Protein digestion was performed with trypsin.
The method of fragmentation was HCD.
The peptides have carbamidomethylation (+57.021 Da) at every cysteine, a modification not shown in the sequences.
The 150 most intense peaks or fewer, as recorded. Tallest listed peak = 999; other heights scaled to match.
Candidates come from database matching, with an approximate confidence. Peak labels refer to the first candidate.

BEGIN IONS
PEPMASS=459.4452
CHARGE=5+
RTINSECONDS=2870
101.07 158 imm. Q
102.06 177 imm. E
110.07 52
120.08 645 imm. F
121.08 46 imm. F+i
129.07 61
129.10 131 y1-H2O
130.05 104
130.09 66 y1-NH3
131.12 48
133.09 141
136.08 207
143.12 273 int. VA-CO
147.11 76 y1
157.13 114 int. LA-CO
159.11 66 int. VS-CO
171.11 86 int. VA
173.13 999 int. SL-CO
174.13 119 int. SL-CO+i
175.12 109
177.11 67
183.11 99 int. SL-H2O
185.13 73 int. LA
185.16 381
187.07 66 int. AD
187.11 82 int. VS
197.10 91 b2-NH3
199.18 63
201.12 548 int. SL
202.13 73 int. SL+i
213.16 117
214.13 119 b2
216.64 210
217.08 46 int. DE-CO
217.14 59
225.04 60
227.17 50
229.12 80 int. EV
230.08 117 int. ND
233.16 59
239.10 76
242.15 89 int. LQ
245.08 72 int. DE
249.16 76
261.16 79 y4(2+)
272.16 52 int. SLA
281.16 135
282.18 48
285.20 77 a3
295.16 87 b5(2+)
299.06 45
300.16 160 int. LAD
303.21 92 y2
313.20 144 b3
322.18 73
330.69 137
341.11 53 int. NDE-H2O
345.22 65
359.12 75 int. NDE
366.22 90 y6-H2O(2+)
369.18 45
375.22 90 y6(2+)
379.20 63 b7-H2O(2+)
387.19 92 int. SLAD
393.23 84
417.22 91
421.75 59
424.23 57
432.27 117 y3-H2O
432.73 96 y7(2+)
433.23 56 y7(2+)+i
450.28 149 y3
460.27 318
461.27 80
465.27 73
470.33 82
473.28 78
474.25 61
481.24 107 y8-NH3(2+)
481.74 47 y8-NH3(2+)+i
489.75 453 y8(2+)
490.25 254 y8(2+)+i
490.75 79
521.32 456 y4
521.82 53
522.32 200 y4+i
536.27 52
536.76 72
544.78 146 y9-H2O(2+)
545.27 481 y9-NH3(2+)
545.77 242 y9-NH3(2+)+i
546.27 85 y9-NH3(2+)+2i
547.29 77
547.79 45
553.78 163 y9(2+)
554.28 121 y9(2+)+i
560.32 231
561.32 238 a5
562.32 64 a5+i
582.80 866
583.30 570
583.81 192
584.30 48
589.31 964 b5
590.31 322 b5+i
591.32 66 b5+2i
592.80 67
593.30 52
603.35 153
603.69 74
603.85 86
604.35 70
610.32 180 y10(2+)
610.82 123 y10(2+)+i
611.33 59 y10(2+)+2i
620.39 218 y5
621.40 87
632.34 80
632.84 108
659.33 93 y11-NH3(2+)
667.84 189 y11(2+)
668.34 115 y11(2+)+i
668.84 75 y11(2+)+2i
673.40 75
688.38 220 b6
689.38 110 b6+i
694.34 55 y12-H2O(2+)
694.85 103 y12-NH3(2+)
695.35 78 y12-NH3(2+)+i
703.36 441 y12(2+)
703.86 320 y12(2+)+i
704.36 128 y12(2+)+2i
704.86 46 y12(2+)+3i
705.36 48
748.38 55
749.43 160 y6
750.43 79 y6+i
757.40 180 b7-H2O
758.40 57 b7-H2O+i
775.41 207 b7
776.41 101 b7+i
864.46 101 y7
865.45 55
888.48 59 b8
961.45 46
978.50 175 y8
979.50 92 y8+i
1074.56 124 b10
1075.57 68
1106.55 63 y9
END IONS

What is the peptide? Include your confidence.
{"GRVFEVSLADLQNDEVAFRK": 0.99}

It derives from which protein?
Small ribosomal subunit protein eS1 (RPS3A, P61247), residues 64 to 83.

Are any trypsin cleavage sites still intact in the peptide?
The missed-cleavage count is 2, with no cut after R2 and R19.

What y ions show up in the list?
y1, y2, y3, y4, y5, y6, y7, y8, y9, y10, y11 and y12.

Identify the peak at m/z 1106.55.
The ion y9 gives the peak at m/z 1106.55; it corresponds to the last 9 residues (QNDEVAFRK), charge 1+.